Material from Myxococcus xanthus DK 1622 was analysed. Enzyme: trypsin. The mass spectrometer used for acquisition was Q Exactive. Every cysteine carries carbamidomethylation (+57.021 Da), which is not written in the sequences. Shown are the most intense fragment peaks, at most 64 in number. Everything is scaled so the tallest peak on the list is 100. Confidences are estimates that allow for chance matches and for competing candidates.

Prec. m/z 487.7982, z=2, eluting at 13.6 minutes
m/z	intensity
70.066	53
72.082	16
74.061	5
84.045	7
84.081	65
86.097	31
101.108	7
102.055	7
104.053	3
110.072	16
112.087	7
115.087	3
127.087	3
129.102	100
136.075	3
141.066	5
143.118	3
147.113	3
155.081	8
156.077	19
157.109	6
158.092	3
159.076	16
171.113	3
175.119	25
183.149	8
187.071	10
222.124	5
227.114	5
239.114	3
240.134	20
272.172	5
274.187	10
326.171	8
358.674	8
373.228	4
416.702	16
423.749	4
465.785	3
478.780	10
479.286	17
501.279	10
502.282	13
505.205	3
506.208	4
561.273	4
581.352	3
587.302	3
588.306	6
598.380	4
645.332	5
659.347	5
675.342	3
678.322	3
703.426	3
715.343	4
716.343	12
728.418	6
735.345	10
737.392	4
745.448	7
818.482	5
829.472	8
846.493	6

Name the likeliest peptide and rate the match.
* KTFGLRPR | 99%

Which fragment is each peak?
175.119 y1, 272.172 y2, 598.380 y5, 745.448 y6, 373.228 y6++, 846.493 y7, 423.749 y7++, 703.426 b6, 157.109 y1-H2O, 158.092 y1-NH3, 581.352 y5-NH3, 728.418 y6-NH3, 829.472 y7-NH3, 101.108 a1, 479.286 parent-NH3++, 70.066 imm(P), 74.061 imm(T), 84.081 imm(K-NH3), 86.097 imm(L/I), 112.087 imm(R-NH3)